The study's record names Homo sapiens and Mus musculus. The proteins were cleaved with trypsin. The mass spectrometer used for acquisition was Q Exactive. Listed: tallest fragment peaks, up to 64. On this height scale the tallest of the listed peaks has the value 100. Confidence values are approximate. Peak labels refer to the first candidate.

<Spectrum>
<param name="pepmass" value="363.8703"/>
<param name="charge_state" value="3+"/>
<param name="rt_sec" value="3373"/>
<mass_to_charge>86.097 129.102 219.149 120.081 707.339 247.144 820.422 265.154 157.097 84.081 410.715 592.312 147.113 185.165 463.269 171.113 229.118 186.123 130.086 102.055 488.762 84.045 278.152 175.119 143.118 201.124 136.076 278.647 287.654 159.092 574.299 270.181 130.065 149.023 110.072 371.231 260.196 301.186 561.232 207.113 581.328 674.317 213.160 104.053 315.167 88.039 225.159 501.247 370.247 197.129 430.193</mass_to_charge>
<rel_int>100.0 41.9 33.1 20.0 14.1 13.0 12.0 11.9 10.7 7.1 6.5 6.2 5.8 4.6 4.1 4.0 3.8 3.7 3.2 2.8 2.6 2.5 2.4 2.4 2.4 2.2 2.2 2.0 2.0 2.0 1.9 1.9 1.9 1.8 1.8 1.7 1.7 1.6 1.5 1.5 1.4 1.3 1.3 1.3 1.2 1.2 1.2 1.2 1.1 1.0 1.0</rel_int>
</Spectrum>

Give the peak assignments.
y1 147.113; y2 278.152; y4 463.269; y5 592.312; y6 707.339; y7 820.422; y7²⁺ 410.715; y9²⁺ 488.762; b2 171.113; b3 270.181; y1-H2O 129.102; y1-NH3 130.086; y5-H2O 574.299; y5-H2O²⁺ 287.654; a2 143.118; internal GV 157.097; internal VL-CO 185.165; internal GK 186.123; internal LD-CO 201.124; internal VL 213.160; internal LD 229.118; internal EGK 315.167; internal DEGK 430.193; immonium E-H2O 84.045; immonium K-NH3 84.081; immonium L/I 86.097; immonium D 88.039; immonium E 102.055; immonium M 104.053

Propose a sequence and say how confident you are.
IGVLDEGKMK (prob. 99%)